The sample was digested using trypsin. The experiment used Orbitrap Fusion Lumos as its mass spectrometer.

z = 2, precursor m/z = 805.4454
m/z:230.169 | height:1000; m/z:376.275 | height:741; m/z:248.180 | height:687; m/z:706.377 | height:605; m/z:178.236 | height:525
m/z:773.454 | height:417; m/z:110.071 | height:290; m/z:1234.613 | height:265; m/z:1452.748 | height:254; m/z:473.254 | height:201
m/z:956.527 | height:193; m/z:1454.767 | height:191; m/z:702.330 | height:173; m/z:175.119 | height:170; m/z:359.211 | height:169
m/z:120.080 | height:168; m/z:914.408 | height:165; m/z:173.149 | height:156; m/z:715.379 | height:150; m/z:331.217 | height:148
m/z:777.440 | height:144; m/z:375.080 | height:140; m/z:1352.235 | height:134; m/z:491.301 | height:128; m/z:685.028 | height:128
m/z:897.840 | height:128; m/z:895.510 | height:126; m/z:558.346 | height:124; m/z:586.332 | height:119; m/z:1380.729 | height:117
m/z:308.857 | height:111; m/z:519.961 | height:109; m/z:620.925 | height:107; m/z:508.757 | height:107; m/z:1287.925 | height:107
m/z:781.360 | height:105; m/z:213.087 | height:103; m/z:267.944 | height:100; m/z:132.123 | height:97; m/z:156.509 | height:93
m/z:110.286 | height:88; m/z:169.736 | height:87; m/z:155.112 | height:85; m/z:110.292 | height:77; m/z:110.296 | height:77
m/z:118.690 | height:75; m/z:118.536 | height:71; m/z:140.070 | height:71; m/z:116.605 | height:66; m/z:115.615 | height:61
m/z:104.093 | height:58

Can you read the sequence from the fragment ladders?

The precursor at m/z 805.4454, charge 2+, has a neutral mass of 1608.876 Da.

y series, read from the C-terminus, starting from water plus a proton (19.018):
y1 376.275: +357.257 = K(+229.16)
y2 491.301: +115.026 = D
y? 895.510: +404.209 = a gap (residues unknown)
Spacing between the final y ion and MH+: 714.37 = a gap (residues unknown)

b series (read from the N-terminus; start 1.007, a proton):
b1 359.211: +358.204 = E with the terminal +229.16
b2 473.254: +114.043 = N
b3 586.332: +113.078 = L/I
b4 715.379: +129.047 = E
b6 956.527: +241.148 = a gap that fits L/I + Q (order open)
b8 1234.613: +278.086 = a gap that fits D + Y, or M + M(+15.99) (order open)
The last b ion falls 357.26 short of MH+ minus water, which corresponds to K(+229.16)

Joining the ladders at b 956.527 and y 491.301: 163.06 = Y

Result: (tmt)-ENLE<241.148>YDK(tmt), incomplete where a mass is shown. Leu and Ile weigh the same, so both are written L.

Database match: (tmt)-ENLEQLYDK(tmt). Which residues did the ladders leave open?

Gap 241.148 -> QL (241.143)
Whole peptide: calculated 1608.876 Da, measured 1608.876.

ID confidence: confident, 99%
Annotation:
ion	m/z
cleaved tag	230.17
a1	331.22
b1	359.21
y1	376.28
b2	473.25
y2	491.30
a3	558.35
b3	586.33
b4	715.38
y5	895.51
b6	956.53
b8	1234.61